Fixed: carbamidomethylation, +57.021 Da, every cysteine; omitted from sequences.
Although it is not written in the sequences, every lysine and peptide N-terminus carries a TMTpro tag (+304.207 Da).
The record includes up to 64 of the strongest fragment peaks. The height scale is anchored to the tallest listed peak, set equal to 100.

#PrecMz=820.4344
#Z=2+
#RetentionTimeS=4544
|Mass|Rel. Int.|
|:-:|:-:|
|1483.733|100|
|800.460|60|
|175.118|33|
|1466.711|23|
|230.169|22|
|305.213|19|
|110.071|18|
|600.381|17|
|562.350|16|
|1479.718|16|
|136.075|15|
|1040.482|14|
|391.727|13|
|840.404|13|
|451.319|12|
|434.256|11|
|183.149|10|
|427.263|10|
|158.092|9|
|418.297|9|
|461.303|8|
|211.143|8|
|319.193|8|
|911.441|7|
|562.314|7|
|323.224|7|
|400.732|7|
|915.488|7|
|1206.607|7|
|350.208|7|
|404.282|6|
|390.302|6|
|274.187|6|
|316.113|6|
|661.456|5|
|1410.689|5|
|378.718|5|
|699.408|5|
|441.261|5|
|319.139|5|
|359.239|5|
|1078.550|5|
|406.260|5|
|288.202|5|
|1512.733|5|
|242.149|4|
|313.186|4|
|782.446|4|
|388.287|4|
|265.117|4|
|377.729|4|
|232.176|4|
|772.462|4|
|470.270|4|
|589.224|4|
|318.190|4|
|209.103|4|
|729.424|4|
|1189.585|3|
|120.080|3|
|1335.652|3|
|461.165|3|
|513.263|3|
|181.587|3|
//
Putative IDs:
* EQYDAELQALR, probability 99%
PTMs: only the fixed ones | Formula: C65[13C]7H115N17[15N]2O24 | Theoretical neutral mass: 1638.8538 Da | Mass error: +0.3 ppm | Bonds covered: 9 of 10 | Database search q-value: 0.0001 | Protein match: Cingulin-like protein 1 (Cgnl1, Q6AW69) | Residues: 779-789
Peak labels: 175.12 y1 | 288.20 y2 | 359.24 y3 | 600.38 y5 | 729.42 y6 | 800.46 y7 | 400.73 y7++ | 915.49 y8 | 1078.55 y9 | 1206.61 y10 | 434.26 b1 | 562.31 b2 | 840.40 b4 | 911.44 b5 | 1040.48 b6 | 158.09 y1-NH3 | 470.27 y4-NH3 | 782.45 y7-H2O | 391.73 y7-H2O++ | 1189.59 y10-NH3 | 406.26 a1 | 313.19 internal LQA | 316.11 internal DAE | 136.08 imm Y | 305.21 whole tag

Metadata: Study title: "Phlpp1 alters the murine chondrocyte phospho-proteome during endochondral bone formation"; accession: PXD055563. Species of origin: Mus musculus. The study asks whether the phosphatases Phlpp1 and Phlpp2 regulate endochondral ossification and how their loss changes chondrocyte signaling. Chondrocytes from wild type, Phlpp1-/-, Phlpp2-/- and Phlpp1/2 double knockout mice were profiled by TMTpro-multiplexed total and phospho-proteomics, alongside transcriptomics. Conditions of this sample: material: chondrocytes; extract: total protein (unenriched); fraction: 12. Proteolysis was carried out with trypsin. Tandem mass spectra were obtained on Orbitrap Fusion Lumos.